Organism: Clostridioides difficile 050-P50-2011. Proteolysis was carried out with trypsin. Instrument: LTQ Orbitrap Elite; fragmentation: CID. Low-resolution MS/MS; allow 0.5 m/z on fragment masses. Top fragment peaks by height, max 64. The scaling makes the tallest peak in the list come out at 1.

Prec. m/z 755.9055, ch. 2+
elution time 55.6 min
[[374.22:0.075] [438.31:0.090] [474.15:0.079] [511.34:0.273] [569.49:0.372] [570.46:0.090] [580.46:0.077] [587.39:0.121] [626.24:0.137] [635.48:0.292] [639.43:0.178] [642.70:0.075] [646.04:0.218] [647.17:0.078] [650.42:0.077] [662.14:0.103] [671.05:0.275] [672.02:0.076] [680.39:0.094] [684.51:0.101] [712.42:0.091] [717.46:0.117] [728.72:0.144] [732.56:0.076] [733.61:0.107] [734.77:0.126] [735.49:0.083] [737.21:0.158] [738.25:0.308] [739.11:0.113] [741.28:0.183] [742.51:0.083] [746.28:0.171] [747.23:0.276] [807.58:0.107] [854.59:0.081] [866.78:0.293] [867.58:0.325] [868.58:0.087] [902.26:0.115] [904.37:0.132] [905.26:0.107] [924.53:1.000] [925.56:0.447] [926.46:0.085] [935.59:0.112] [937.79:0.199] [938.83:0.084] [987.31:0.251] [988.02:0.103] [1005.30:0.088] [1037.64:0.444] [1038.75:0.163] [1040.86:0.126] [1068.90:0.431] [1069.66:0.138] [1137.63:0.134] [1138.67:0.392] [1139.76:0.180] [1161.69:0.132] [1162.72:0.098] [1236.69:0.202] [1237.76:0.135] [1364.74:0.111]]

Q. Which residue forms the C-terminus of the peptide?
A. That is lysine (K).

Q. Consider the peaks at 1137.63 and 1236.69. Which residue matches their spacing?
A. Gap of 99.06 observed, consistent with residue mass 99.07 for valine (V).

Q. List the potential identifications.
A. GLAMTLGDLQHVQK
Match probability: 99%

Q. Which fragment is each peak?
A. {"374.22": "y3", "511.34": "y4", "639.43": "y5", "867.58": "y7", "924.53": "y8", "1037.64": "y9", "1138.67": "y10", "635.48": "y11 2+", "671.05": "y12 2+", "474.15": "b5", "587.39": "b6", "1137.63": "b11", "1236.69": "b12", "1364.74": "b13", "735.49": "y6-NH3", "569.49": "b11 2+ or b6-H2O", "747.23": "precursor-H2O 2+", "868.58": "y7 iso1", "925.56": "y8 iso1", "1038.75": "y9 iso1", "1139.76": "y10 iso1", "1237.76": "b12 iso1"}

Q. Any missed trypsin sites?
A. It has none.